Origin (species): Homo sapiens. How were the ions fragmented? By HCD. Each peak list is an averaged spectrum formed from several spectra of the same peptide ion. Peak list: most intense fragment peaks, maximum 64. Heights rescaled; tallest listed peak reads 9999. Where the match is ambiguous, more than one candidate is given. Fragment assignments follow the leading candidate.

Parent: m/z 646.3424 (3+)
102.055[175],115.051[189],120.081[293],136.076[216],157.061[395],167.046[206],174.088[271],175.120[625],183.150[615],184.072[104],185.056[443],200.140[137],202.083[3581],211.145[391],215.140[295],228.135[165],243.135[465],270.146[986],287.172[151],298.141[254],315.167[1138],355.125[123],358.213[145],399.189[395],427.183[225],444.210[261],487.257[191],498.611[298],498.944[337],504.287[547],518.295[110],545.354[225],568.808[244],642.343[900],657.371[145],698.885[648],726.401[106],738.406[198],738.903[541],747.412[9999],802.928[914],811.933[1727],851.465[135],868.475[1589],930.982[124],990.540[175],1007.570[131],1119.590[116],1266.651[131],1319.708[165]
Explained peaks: 102.06: imm E, 120.08: imm F, 136.08: imm Y, 174.09: a2, 175.12: y1, 183.15: int PL-CO, 184.07: b2-H2O, 185.06: b2-NH3, 200.14: int NL-CO, 202.08: b2, 211.15: int PL, 215.14: int TL, 228.14: int NL, 243.14: int LE, 287.17: a3, 298.14: b3-NH3, 315.17: b3, 358.21: int PLF, 427.18: b4-NH3, 444.21: b4, 487.26: int EPLF, 504.29: y8++, 545.35: y4, 568.81: y9++, 642.34: y10++, 657.37: y5-NH3, 698.89: y11++, 738.41: y12-H2O++, 738.90: y12-NH3++, 747.41: y12++, 802.93: y13-H2O++, 811.93: y13++, 868.48: y14++, 990.54: y8-NH3, 1007.57: y8, 1119.59: y9-NH3, 1266.65: y10-NH3
Best match: SNLEPLFEGYIETLRR (prob. 99%)
Theoretical neutral mass: 1936.0054 Da | Share of listed intensity explained: 89%